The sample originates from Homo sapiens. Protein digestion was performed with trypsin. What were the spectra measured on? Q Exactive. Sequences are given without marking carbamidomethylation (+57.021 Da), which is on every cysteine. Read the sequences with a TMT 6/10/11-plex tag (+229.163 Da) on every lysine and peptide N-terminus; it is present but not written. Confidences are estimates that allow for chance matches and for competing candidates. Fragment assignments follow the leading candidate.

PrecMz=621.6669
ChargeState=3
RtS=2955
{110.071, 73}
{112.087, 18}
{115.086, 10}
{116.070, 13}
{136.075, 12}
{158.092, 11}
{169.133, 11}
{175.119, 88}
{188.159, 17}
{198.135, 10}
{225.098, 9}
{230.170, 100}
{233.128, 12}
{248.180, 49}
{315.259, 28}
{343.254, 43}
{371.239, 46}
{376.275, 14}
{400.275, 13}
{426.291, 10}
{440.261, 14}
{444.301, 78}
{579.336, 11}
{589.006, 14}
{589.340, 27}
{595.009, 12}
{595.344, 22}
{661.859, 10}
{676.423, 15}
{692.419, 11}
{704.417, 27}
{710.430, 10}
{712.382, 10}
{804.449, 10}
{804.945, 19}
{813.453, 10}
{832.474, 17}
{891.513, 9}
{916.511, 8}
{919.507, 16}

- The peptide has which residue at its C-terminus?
  R, that is, arginine.

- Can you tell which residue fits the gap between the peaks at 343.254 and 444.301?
  The interval measures 101.047 and matches threonine (T), residue mass 101.048.

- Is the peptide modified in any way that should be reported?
  Yes, phosphorylation on S10.

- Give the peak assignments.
  175.119 y1 +R | 371.239 y3 +PV | 343.254 b1 +I | 444.301 b2 +T | 704.417 b4 +PY | 832.474 b5 +Q | 919.507 b6 +S | 158.092 y1-NH3 | 440.261 y4-H3PO4 | 426.291 b2-H2O | 315.259 a1 | 676.423 a4 | 891.513 a6 | 589.006 p-H3PO4³⁺ | 225.098 SH internal | 110.071 imm H | 112.087 imm R-NH3 | 136.075 imm Y | 230.170 cleaved tag | 589.340 p-H3PO4³⁺ iso1

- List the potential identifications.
  ITPYQSHLRS[Phospho]PVR [99%]